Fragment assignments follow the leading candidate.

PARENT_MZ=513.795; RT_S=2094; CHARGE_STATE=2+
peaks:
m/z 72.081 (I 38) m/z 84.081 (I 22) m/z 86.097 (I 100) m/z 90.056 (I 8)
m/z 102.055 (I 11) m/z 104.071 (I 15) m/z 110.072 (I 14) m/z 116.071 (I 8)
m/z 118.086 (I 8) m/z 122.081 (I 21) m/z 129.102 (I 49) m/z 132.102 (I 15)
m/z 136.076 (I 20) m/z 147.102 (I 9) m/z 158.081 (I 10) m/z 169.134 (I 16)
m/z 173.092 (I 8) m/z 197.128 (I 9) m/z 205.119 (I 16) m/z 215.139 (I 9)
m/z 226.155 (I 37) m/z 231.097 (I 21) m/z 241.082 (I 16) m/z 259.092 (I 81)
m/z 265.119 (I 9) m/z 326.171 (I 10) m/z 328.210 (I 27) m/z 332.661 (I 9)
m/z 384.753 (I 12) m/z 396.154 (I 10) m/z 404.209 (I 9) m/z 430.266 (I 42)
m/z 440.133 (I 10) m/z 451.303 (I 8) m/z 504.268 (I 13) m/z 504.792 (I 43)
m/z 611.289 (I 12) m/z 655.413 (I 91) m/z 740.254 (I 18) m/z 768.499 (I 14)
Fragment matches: 86.097 is imm L/I; 655.413 is y6; 259.092 is b2; 504.792 is prec-18^2; 430.266 is y4; 72.081 is imm V; 226.155 is internal PK; 328.210 is y6^2; 84.081 is imm K-17; 231.097 is a2; 241.082 is b2-18; 205.119 is y2; 768.499 is y7; 384.753 is y7^2; 102.055 is a1; 451.303 is internal PKPK; 118.086 is y1
Best candidate: EEIPKPKSV [99%]
Modifications: none
Molecular formula: C46H79N11O15
Calculated monoisotopic mass: 1025.5757 Da
Bonds covered: 5 of 8
Taxon: Homo sapiens
Order taken from the database: P4-K5, P6-K7

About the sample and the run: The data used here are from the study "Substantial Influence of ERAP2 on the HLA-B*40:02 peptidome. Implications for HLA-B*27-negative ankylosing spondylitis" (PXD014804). The analysed material came from Homo sapiens. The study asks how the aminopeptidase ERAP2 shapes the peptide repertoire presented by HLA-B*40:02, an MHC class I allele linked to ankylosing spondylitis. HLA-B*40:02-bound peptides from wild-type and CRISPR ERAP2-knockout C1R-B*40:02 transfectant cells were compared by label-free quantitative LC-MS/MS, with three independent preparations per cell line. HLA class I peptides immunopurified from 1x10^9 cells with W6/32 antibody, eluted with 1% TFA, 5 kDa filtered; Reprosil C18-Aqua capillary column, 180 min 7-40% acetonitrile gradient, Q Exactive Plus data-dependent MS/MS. Conditions of this sample: strain: HMy2.C1R transfected with HLA-B*40:02; material: B lymphoblastoid cells; extract: HLA class I-bound peptides (W6/32 immunoaffinity, acid elution). Digestion protocol: none (no protease). Peptide fragmentation: HCD.